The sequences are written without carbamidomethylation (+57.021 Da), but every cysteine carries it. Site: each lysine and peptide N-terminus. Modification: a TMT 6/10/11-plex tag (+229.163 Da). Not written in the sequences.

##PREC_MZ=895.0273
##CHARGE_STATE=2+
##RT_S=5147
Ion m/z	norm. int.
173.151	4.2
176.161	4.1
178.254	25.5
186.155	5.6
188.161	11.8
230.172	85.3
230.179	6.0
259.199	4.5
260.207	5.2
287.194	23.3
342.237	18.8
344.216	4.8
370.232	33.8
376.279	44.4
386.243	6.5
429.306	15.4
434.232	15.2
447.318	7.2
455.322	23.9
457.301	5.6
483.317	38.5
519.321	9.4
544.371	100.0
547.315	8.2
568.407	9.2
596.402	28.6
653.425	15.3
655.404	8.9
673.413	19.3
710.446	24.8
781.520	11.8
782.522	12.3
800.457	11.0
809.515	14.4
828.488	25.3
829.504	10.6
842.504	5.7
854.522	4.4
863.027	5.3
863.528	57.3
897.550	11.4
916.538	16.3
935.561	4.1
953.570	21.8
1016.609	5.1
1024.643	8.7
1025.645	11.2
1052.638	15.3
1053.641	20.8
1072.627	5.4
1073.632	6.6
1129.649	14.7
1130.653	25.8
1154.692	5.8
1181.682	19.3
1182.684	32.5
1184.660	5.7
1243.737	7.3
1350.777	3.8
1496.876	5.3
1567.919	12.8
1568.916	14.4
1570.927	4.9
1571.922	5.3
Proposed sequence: GM[Oxidation]LLGGVSGVEPAK
Estimated probability: 0.99
Modifications: oxidation on M2
Precursor mass error: +10.0 ppm
Matched intensity: 58%
Bonds covered: 11 of 13
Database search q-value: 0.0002
Source protein: Alanine dehydrogenase (Dhaf_2068, B8FRW7)
Residues the ladder does not order: G6-V7, G9-V10
Peak annotations: 230.172 (cleaved tag) | 259.199 (a1) | 287.194 (b1) | 370.232 (b2-CH4SO) | 376.279 (y1) | 429.306 (y2-H2O) | 434.232 (b2) | 447.318 (y2) | 483.317 (b3-CH4SO) | 519.321 (a3) | 544.371 (y3) | 547.315 (b3) | 596.402 (b4-CH4SO) | 653.425 (b5-CH4SO) | 655.404 (y4-H2O) | 673.413 (y4) | 710.446 (b6-CH4SO) | 809.515 (b7-CH4SO) | 829.504 (y6) | 863.027 (parent-CH4SO^2+) | 916.538 (y7) | 953.570 (b9-CH4SO) | 1052.638 (b10-CH4SO) | 1072.627 (y9) | 1073.632 (y9 isotope) | 1129.649 (y10) | 1181.682 (b11-CH4SO)

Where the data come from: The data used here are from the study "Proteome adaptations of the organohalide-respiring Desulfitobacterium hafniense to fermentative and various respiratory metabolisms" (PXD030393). This one is from Desulfitobacterium hafniense DCB-2. Sample conditions: strain: DCB-2; material: cells; extract: OFF-Gel peptide fraction; fraction: 07. The enzyme used for digestion was trypsin. For these measurements the instrument was Orbitrap Fusion Lumos and fragmentation was done by HCD.